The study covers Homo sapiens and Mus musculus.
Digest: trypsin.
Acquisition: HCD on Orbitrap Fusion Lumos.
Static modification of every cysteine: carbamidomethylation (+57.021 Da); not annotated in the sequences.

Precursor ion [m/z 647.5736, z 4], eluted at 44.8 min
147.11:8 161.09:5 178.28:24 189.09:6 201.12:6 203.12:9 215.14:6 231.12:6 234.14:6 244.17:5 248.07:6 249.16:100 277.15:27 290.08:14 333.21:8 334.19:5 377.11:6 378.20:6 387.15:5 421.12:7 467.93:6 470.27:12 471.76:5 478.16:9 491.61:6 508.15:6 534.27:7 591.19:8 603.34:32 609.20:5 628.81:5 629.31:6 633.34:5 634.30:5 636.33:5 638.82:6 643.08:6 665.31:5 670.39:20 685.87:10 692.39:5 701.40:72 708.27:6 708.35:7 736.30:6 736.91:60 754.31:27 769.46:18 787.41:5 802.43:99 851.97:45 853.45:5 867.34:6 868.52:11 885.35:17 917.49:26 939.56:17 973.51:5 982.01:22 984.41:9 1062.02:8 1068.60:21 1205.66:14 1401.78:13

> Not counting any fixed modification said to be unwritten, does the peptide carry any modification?
None.

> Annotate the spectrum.
147.11	y1 +K
234.14	y2 +S
333.21	y3 +V
470.27	y4 +H
670.39	y6 +SL
769.46	y7 +V
868.52	y8 +V
939.56	y9 +A
1068.60	y10 +E
1205.66	y11 +H
603.34	y11++
1401.78	y13 +PV
701.40	y13++
467.93	y13+++
736.91	y14++ +A
491.61	y14+++
802.43	y15++ +M
851.97	y16++ +V
917.49	y17++ +M
982.01	y18++ +E
1062.02	y19++ +C
708.35	y19+++
277.15	b2 +YI
378.20	b3 +T
754.31	b6 +SCE
885.35	b7 +M
984.41	b8 +V
692.39	y13-H2O++
736.30	b6-H2O
867.34	b7-H2O
249.16	a2
643.08	prec-H2O++++
161.09	int TS-CO
189.09	int TS
201.12	int SL
203.12	int MV-CO
215.14	int IT
231.12	int MV
248.07	int SC
290.08	int CE
334.19	int PVH
377.11	int SCE
421.12	int CEM
478.16	int TSCE
508.15	int SCEM
534.27	int PVHEA
633.34	int PVHEAV

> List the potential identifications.
YITSCEMVMAPVHEAVVSLHVSK (0.99)

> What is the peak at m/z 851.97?
The ion y16++ gives the peak at m/z 851.97; it corresponds to the last 16 residues (VMAPVHEAVVSLHVSK), charge 2+.

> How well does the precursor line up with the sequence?
Calc. m/z 647.5734, error +0.3 ppm.

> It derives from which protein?
THO complex subunit 2 (THOC2, Q8NI27, Homo sapiens), residues 849 to 871; it is shared, with other genes numbering 1.

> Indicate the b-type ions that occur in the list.
b2, b3, b6, b7 and b8.